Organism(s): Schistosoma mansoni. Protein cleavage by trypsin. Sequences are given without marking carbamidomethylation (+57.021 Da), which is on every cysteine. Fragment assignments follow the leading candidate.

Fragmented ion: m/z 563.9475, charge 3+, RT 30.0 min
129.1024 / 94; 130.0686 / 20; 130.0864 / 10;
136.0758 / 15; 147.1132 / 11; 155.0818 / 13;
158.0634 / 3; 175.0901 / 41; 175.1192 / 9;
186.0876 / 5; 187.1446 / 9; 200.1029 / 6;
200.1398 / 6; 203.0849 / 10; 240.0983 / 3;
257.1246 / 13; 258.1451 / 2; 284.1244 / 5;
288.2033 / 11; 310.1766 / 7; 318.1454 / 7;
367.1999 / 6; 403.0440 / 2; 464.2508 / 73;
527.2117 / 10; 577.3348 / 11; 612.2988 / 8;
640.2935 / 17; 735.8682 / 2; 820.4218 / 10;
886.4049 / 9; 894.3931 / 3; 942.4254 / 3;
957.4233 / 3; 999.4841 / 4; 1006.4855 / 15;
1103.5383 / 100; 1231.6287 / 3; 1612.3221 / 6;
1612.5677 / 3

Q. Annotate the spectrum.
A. 147.11 y1; 310.18 y2; 367.20 y3; 464.25 y4; 577.33 y5; 820.42 y8; 1006.49 y10; 1103.54 y11; 1231.63 y12; 203.08 b2; 129.10 y1-H2O; 130.09 y1-NH3; 735.87 y15-NH3(2+); 175.09 a2; 155.08 PG internal; 186.09 QG internal; 200.10 AQ internal; 200.14 AK internal; 257.12 AQG internal; 284.12 PGE internal; 318.15 PGY internal; 527.21 PGEGGE internal; 136.08 imm(Y)

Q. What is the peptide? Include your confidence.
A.
1. MAQGAKPGEGGELPGYK [0.99]

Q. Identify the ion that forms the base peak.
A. At m/z 1103.5383: y11, corresponding to the last 11 residues (PGEGGELPGYK), charge 1+.

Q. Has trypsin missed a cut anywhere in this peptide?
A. No site was missed.

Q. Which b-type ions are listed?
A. b2.